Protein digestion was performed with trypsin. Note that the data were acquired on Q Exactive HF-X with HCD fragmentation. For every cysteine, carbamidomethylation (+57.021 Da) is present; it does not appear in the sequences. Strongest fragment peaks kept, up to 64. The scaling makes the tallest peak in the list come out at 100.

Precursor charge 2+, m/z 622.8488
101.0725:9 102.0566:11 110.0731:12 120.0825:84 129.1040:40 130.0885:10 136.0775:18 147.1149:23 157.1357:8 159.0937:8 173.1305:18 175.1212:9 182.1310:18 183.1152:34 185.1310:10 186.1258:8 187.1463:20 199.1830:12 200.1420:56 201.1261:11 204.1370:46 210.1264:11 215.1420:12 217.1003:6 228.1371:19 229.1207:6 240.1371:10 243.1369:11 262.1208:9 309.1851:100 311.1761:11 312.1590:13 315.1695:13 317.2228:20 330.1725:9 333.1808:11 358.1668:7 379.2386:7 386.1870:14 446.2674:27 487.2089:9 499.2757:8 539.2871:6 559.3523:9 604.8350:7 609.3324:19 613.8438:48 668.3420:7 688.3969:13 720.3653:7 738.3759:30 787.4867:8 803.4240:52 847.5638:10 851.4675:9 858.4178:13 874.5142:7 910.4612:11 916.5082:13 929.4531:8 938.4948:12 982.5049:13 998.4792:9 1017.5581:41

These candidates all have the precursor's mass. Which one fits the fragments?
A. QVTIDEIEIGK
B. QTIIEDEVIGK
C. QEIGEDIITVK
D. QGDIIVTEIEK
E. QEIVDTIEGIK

Candidate A.

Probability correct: 0.99
Fragment annotation: 147.1149 = y1 +K, 204.1370 = y2 +G, 317.2228 = y3 +I, 446.2674 = y4 +E, 559.3523 = y5 +I, 688.3969 = y6 +E, 803.4240 = y7 +D, 916.5082 = y8 +I, 1017.5581 = y9 +T, 228.1371 = b2 +QV, 129.1040 = y1-H2O, 130.0885 = y1-NH3, 186.1258 = y2-H2O, 210.1264 = b2-H2O, 311.1761 = b3-H2O, 312.1590 = b3-NH3, 539.2871 = b5-H2O, 910.4612 = b8-H2O, 101.0725 = a1, 200.1420 = a2, 613.8438 = prec-H2O++, 330.1725 = TID internal, 358.1668 = IDE internal, 487.2089 = DEIE internal, 102.0566 = immonium E
Further peaks fit a co-eluting peptide: FTHISTGGGASLEYLEGK, charge 3, m/z 622.99; its peaks: 333.1808 = y3, 386.1870 = b3, 499.2757 = b4, 609.3324 = y5, 738.3759 = y6, 851.4675 = y7, 858.4178 = b9, 938.4948 = y8